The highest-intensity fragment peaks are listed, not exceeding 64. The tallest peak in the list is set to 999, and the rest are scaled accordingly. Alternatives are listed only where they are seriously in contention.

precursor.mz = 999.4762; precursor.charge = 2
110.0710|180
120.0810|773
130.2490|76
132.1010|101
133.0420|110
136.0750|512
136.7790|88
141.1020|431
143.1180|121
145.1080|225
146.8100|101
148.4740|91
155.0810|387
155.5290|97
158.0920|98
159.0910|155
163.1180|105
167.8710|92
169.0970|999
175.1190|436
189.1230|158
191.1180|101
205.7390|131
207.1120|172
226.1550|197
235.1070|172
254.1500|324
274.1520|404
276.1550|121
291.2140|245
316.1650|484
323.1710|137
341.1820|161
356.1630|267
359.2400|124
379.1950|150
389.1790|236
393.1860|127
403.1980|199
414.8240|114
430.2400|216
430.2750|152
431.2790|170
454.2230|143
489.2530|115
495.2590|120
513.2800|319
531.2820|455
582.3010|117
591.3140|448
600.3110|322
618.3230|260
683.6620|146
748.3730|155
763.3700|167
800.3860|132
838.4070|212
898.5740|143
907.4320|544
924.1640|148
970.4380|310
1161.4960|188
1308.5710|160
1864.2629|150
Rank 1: [+144.1021]-EVGTSYGC[+57.0215]YFVPAFSGL
ID confidence: 99%
Calculated monoisotopic mass: 1996.9363 Da
Mass error: +0.8 ppm
Intensity explained: 40%
Bonds covered: 11 of 16
Observed mass: 1996.938 Da
Termini: one end was not made by the enzyme
Peak annotations: 120.0810 imm. F, 136.0750 imm. Y, 316.1650 internal PAF, 531.2820 b4, 591.3140 y6, 274.1520 b1, 600.3110 b5-H2O, 513.2800 b4-H2O, 618.3230 b5, 145.1080 tag ion, 430.2400 b3, 838.4070 b7, 403.1980 internal PAFS, 1161.4960 b9, 763.3700 b6-H2O, 1308.5710 b10, 189.1230 y2, 276.1550 y3, 133.0420 imm. C(cam), 132.1010 y1

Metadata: Biological source: Mus musculus. Experimental condition: material: sperm; itraq mix: Cmtm4 knockout and wild type. Cleavage enzyme: trypsin. Instrument: Q Exactive.